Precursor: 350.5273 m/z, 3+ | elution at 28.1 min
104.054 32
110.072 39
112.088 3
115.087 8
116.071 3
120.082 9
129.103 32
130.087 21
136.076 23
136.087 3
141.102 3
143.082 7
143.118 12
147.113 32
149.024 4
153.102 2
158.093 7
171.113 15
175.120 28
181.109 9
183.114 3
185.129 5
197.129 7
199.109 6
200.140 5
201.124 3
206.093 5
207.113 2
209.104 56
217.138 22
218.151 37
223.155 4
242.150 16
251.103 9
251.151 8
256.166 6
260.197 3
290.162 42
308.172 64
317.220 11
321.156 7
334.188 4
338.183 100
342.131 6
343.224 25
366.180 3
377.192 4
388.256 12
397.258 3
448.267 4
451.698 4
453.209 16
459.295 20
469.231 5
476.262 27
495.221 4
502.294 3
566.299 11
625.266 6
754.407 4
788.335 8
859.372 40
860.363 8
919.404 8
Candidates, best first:
- TPPEDLHLK | 90%
Precursor mass error: +4.5 ppm; Bonds covered: 5 of 8; Protein: Uncharacterized protein (HMPREF9195_00673, A0AA87NUT8); Position in protein: 62-70; Neutral mass: 1048.560 Da; Order not shown by the fragments: T1-P2, E4-L6
Fragment assignments: 110.07: imm H; 129.10: y(1)-H2O; 147.11: y(1); 130.09: y(1)-NH3; 171.11: a(2); 199.11: b(2); 754.41: y(6); 260.20: y(2); 397.26: y(3)
Another precursor seems to contribute: HAVPAIAAVAK (3+), giving 209.10: b(2); 218.15: y(2); 308.17: b(3); 317.22: y(3); 388.26: y(4); 459.30: y(5); 476.26: b(5)

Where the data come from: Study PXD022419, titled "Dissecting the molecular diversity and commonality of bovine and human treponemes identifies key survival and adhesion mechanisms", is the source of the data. Recorded for this sample: material: cell pellet. The peptides result from digestion with trypsin. Run on Q Exactive.